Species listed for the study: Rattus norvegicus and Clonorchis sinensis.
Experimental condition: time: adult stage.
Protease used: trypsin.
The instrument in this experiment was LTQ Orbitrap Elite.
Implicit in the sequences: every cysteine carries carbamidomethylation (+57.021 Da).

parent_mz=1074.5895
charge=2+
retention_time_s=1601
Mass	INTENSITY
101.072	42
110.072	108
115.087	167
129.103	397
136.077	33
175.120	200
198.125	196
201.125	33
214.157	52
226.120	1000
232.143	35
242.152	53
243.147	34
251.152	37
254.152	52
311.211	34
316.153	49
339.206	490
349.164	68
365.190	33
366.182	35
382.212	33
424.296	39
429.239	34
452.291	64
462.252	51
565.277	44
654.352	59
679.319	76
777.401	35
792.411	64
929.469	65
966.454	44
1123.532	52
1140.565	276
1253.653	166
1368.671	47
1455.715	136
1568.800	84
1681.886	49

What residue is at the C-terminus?
R (arginine).

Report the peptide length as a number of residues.
Residue count: 18.

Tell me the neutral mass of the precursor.
2147.164 Da, obtained as 2 × (m/z − 1.00728).

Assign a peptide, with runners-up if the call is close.
LKPQLLSDLPNHLNQFDR (high, 99%)

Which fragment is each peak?
101.072 -> immonium Q, 110.072 -> immonium H, 175.120 -> y1, 316.153 -> int. LSD, 339.206 -> int. PQL, 349.164 -> int. PNH, 429.239 -> int. LLSD, 452.291 -> int. PQLL, 462.252 -> int. LPNH, 565.277 -> y4, 654.352 -> int. PQLLSD, 679.319 -> y5, 792.411 -> y6, 929.469 -> y7, 1123.532 -> y9-NH3, 1140.565 -> y9, 1253.653 -> y10, 1368.671 -> y11, 1455.715 -> y12, 1568.800 -> y13, 1681.886 -> y14

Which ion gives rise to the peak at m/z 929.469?
For m/z 929.469, the assignment is y7: the last 7 residues (HLNQFDR), charge 1+.

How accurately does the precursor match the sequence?
Calculation gives m/z 1074.5816, hence an error of +7.3 ppm.

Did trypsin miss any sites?
None.

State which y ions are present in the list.
y1, y4, y5, y6, y7, y9, y10, y11, y12, y13 and y14.